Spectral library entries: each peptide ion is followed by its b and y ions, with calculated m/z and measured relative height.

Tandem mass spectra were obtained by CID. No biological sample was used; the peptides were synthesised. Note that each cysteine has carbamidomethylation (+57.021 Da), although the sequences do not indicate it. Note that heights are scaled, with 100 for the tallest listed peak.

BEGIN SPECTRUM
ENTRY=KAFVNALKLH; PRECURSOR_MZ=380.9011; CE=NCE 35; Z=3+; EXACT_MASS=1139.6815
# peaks
156.077 7 y1
199.132 11 y3 2+
200.139 2 b2
255.674 4 y4 2+
269.161 5 y2
291.192 4 y5 2+
347.208 2 b3
348.214 6 y6 2+
372.724 12 b7 2+
397.256 14 y3
446.276 3 b4
471.282 100 y8 2+
493.313 5 b9 2+
506.801 36 y9 2+
510.340 11 y4
560.319 3 b5
581.377 5 y5
631.356 3 b6
695.420 3 y6
END SPECTRUM

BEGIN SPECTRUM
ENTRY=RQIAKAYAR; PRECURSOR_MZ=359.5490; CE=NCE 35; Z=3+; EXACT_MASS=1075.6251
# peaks
175.119 7 y1
235.148 6 b4 2+
240.632 11 y4 2+
246.156 22 y2
285.167 9 b2
304.679 13 y5 2+
334.714 35 b6 2+
340.198 8 y6 2+
396.740 3 y7 2+
398.251 26 b3
409.219 56 y3
416.245 3 b7 2+
451.764 6 b8 2+
460.769 10 y8 2+
469.288 69 b4
480.257 100 y4
597.383 22 b5
608.352 16 y5
679.389 3 y6
END SPECTRUM

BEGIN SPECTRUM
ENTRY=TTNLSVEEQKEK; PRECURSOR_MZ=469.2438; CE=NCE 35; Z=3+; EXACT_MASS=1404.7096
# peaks
203.103 9 b2
430.230 2 b4
445.235 2 y7 2+
488.751 6 y8 2+
517.262 4 b5
545.293 9 y9 2+
602.314 100 y10 2+
652.838 14 y11 2+
END SPECTRUM

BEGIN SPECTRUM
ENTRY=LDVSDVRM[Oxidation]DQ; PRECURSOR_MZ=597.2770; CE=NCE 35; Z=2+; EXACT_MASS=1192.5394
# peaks
229.118 13 b2
262.103 5 y2
328.187 14 b3
390.171 2 y6 2+
409.139 7 y3
415.219 10 b4
433.687 5 y7 2+
483.221 91 y8 2+
524.242 10 b9 2+
530.246 26 b5
540.735 10 y9 2+
565.240 97 y4
629.314 17 b6
664.308 43 y5
779.335 53 y6
785.415 13 b7
866.367 100 y7
932.451 9 b8
965.436 27 y8
1047.478 33 b9
1080.463 7 y9
END SPECTRUM

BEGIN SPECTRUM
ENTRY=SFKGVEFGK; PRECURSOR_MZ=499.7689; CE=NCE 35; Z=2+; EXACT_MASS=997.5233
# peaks
147.113 1 y1
204.134 5 y2
235.108 5 b2
351.203 30 y3
363.203 3 b3
382.719 45 y7 2+
398.205 1 b7 2+
420.224 4 b4
426.716 4 b8 2+
456.253 10 y8 2+
480.245 12 y4
519.293 6 b5
579.314 7 y5
636.335 100 y6
648.335 19 b6
764.430 34 y7
795.404 6 b7
852.425 7 b8
END SPECTRUM

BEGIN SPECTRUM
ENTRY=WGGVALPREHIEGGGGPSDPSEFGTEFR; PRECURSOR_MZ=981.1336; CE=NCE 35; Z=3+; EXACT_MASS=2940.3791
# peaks
301.130 1 b3
322.187 3 y2
400.198 2 b4
443.209 2 y7 2+
471.235 2 b5
535.251 2 y9 2+
552.278 8 y4
584.319 5 b6
609.299 11 y5
673.354 9 b12 2+
684.807 7 y12 2+
701.865 4 b13 2+
713.318 4 y13 2+
730.376 4 b14 2+
756.367 10 y6
758.886 5 b15 2+
770.339 1 y15 2+
787.397 15 b16 2+
798.850 2 y16 2+
835.924 4 b17 2+
837.473 2 b8
863.371 2 y17 2+
879.440 6 b18 2+
885.410 5 y7
919.913 9 y18 2+
936.953 100 b19 2+
966.516 4 b9
972.442 3 y8
988.443 1 y19 2+
1028.995 3 b21 2+
1052.964 2 y20 2+
1069.495 81 y9
1093.517 7 b22 2+
1103.574 15 b10
1167.051 2 b23 2+
1179.541 52 y22 2+
1184.522 6 y10
1216.659 6 b11
1236.083 15 y23 2+
1246.085 2 b25 2+
1271.554 29 y11
1310.607 6 b26 2+
1345.701 4 b12
1349.646 3 y26 2+
1368.607 8 y12
1378.157 5 y27 2+
1384.141 3 b27 2+
1402.723 3 b13
1425.628 3 y13
1482.650 2 y14
1539.671 1 y15
1573.787 3 b16
1596.693 5 y16
1725.735 2 y17
END SPECTRUM

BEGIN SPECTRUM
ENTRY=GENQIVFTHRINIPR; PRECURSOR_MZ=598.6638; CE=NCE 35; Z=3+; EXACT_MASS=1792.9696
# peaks
187.071 1 b2
301.114 2 b3
384.746 3 y6 2+
385.256 1 y3
429.173 3 b4
453.275 7 y7 2+
499.299 2 y4
503.799 14 y8 2+
542.257 5 b5
577.333 41 y9 2+
612.383 2 y5
626.867 100 y10 2+
641.325 2 b6
648.346 1 b11 2+
683.409 34 y11 2+
747.439 12 y12 2+
804.460 17 y13 2+
END SPECTRUM

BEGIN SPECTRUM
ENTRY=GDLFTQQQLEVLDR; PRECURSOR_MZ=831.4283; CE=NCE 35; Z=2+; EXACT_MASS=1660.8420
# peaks
286.140 8 b3
290.146 23 y2
403.230 77 y3
433.208 12 b4
502.298 81 y4
534.256 17 b5
564.804 4 y9 2+
615.328 16 y10 2+
631.341 74 y5
662.314 21 b6
688.862 58 y11 2+
744.425 60 y6
745.404 42 y12 2+
790.373 22 b7
802.918 3 y13 2+
872.484 62 y7
918.432 23 b8
1000.542 87 y8
1031.516 38 b9
1128.601 57 y9
1160.558 45 b10
1229.648 100 y10
1259.627 65 b11
1372.711 36 b12
1376.717 7 y11
1487.738 12 b13
END SPECTRUM

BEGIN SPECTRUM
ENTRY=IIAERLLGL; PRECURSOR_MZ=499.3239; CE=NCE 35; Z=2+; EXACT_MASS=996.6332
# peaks
189.123 11 y2
227.175 21 b2
298.213 3 b3
302.207 3 y3
348.724 2 b6 2+
386.240 6 y7 2+
405.266 5 b7 2+
415.292 2 y4
427.255 26 b4
433.777 13 b8 2+
442.782 8 y8 2+
571.393 4 y5
583.356 4 b5
696.440 10 b6
700.435 10 y6
771.472 100 y7
809.524 37 b7
866.546 9 b8
884.556 5 y8
END SPECTRUM

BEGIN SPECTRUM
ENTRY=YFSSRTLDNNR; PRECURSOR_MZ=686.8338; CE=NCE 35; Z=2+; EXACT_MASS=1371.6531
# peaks
289.162 1 y2
311.139 3 b2
403.205 66 y3
488.252 2 y8 2+
518.232 4 y4
531.768 2 y9 2+
599.778 1 b10 2+
605.302 3 y10 2+
631.316 4 y5
641.304 7 b5
732.363 11 y6
742.352 2 b6
855.436 4 b7
970.463 100 b8
1084.506 3 b9
1198.549 6 b10
END SPECTRUM